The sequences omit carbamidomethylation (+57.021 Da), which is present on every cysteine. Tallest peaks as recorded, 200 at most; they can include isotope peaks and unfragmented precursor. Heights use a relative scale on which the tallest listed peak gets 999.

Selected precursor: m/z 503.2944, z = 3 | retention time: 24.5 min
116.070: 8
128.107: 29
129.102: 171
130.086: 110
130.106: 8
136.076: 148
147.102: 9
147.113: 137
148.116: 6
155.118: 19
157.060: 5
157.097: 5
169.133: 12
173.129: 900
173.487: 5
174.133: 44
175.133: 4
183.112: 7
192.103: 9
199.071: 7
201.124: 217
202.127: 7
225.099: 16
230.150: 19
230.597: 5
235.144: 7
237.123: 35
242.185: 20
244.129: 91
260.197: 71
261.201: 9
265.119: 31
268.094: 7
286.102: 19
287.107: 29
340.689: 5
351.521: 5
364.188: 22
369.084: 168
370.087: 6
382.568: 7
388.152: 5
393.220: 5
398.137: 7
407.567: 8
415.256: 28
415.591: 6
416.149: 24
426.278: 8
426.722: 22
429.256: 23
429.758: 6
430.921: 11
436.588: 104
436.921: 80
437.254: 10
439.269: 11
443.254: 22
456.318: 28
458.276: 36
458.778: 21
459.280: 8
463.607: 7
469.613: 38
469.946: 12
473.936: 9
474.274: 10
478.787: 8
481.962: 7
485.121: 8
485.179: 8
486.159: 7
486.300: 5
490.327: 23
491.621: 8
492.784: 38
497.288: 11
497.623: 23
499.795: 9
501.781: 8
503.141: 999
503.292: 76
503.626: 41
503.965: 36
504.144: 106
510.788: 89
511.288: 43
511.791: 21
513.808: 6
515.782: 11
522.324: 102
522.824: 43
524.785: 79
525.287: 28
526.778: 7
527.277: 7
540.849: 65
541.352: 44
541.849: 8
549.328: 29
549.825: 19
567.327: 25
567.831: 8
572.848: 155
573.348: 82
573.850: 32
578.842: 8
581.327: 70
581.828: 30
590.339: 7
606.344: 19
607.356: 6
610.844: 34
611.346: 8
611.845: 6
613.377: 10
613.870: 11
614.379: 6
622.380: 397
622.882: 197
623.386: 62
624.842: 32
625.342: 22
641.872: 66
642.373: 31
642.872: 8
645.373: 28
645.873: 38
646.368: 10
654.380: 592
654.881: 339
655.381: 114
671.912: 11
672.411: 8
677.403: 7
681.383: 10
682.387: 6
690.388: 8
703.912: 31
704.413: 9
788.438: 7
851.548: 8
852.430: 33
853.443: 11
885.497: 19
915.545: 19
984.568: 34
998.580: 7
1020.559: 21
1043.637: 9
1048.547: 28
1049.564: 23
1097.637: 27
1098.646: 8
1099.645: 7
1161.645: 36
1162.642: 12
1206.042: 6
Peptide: TVYTKGRVM[Oxidation]PVLK
Estimated probability: 99%
Lower-ranked matches: none
Mods: oxidation on M9; Elemental formula: C68H118N18O18S; Theoretical neutral mass: 1506.8592 Da; Explained intensity: 63%; Protein match: Beta-casein (CSN2, P05814); Organism: Homo sapiens; Precursor neutral mass: 1506.861 Da; Stretches of unproven order: G6-M9, P10-V11
Assigned peaks: 129.102 y1-H2O | 130.086 y1-NH3 | 130.106 y1-H2O isotope | 136.076 imm(Y) | 147.113 y1 | 148.116 y1 isotope | 173.129 a2 | 174.133 a2 isotope | 183.112 b2-H2O | 201.124 b2 | 202.127 b2 isotope | 230.150 int. TK | 237.123 int. YT-CO | 242.185 y2-H2O | 260.197 y2 | 261.201 y2 isotope | 265.119 int. YT | 364.188 b3 | 426.278 y8-CH4SO^2+ | 436.588 y11^3+ | 436.921 y11^3+ isotope | 437.254 y11^3+ 2nd isotope | 456.318 y4 | 458.276 y8^2+ | 458.778 y8^2+ isotope | 459.280 y8^2+ 2nd isotope | 469.613 y12^3+ | 469.946 y12^3+ isotope | 481.962 prec-CH4SO^3+ | 490.327 y9-CH4SO^2+ | 497.288 prec-H2O^3+ | 497.623 prec-NH3^3+ | 503.292 prec^3+ | 503.626 prec^3+ isotope | 513.808 y9-NH3^2+ | 522.324 y9^2+ | 522.824 y9^2+ isotope | 526.778 b9^2+ | 527.277 b9^2+ isotope | 540.849 y10-CH4SO^2+ | 541.352 y10-CH4SO^2+ isotope | 541.849 y10-CH4SO^2+ 2nd isotope | 572.848 y10^2+ | 573.348 y10^2+ isotope | 573.850 y10^2+ 2nd isotope | 622.380 y11-CH4SO^2+ | 622.882 y11-CH4SO^2+ isotope | 623.386 y11-CH4SO^2+ 2nd isotope | 624.842 b11^2+ | 625.342 b11^2+ isotope | 645.373 y11-H2O^2+ | 645.873 y11-H2O^2+ isotope | 654.380 y11^2+ | 654.881 y11^2+ isotope | 655.381 y11^2+ 2nd isotope | 671.912 y12-CH4SO^2+ | 672.411 y12-CH4SO^2+ isotope | 681.383 b12^2+ | 703.912 y12^2+ | 704.413 y12^2+ isotope | 788.438 b7-H2O | 851.548 y8-CH4SO | 915.545 y8 | 1043.637 y9

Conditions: The origin of the sample is Homo sapiens. The study asks whether peptides from dietary cow's milk proteins pass into human breast milk. Breast milk from mothers drinking a cup of bovine milk daily was compared, in blinded assays, with milk from mothers on a strict dairy-free diet, using LC-MS/MS peptide identification alongside Western blot and ELISA. Sample details: material: breast milk. The experiment used HCD for fragmentation.